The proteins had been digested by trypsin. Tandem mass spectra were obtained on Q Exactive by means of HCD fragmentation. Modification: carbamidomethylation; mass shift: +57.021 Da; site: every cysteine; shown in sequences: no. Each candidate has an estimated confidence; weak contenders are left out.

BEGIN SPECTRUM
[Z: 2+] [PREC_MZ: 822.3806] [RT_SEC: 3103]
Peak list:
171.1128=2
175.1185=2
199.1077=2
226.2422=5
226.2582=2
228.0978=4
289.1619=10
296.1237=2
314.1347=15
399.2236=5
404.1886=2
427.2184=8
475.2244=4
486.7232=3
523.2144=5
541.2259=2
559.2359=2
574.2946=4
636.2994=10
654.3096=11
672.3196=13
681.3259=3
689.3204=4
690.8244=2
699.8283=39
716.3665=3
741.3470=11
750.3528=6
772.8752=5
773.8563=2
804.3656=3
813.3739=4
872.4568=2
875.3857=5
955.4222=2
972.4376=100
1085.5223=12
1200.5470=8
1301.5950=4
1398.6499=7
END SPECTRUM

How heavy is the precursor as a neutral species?
(m/z − 1.00728) × 2 = 1642.747 Da.

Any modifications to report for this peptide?
None to report.

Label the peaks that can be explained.
175.1185 y1 +R
289.1619 y2 +N
404.1886 y3 +D
475.2244 y4 +A
574.2946 y5 +V
689.3204 y6 +D
875.3857 y8 +GE
972.4376 y9 +P
486.7232 y9²⁺
1085.5223 y10 +L
1200.5470 y11 +D
1301.5950 y12 +T
1398.6499 y13 +P
699.8283 y13²⁺
750.3528 y14²⁺ +T
559.2359 b6
672.3196 b7 +L
690.8244 y13-H2O²⁺
741.3470 y14-H2O²⁺
228.0978 b3-H2O
541.2259 b6-H2O
654.3096 b7-H2O
813.3739 precursor-H2O²⁺
171.1128 internal-VA
199.1077 internal-TP
296.1237 internal-PTD-H2O
314.1347 internal-PTD
427.2184 internal-PTDL

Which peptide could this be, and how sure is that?
GSTPTDLPGEDVADNR (confidence 99%)

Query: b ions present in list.
b6 and b7.

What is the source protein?
NADP-dependent malic enzyme 2 (NADP-ME2, Q9LYG3), residues 2 to 17.

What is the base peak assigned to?
The signal at m/z 972.4376 is annotated y9: the last 9 residues (PGEDVADNR), charge 1+.